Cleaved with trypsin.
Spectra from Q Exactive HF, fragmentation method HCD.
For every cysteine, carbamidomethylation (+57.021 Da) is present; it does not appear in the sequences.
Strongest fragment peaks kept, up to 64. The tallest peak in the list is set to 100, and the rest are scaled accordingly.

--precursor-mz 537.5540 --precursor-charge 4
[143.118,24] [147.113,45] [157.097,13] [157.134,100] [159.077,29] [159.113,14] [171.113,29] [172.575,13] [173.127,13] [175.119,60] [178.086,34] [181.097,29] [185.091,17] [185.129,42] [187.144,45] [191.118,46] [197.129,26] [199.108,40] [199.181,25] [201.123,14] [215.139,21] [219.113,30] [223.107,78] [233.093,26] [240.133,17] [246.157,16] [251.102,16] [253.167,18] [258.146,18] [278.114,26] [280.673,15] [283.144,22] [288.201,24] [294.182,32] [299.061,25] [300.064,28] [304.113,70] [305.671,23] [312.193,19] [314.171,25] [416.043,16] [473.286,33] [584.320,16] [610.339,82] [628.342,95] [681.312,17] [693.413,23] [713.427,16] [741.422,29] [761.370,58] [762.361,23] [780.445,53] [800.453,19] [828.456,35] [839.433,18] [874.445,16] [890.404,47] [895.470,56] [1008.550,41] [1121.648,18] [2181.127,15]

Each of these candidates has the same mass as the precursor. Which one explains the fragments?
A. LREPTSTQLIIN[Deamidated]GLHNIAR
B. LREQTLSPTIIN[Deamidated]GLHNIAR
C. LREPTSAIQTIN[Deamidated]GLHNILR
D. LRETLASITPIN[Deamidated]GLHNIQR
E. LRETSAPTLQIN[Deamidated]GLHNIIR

It is B, LREQTLSPTIIN[Deamidated]GLHNIAR. Looking at matched b and y ions, we get 9 for A, 12 for B, 2 for C, 2 for D and 2 for E.

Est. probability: 99%
Peak identities:
175.119: y1
191.118: b3-18^2+
246.157: y2
253.167: b2-17
294.182: int. PTI-18
305.671: y5^2+
312.193: int. PTI
473.286: y4
610.339: y5
628.342: b5
713.427: a6
741.422: b6
780.445: y7
828.456: b7
895.470: y8
1008.550: y9
1121.648: y10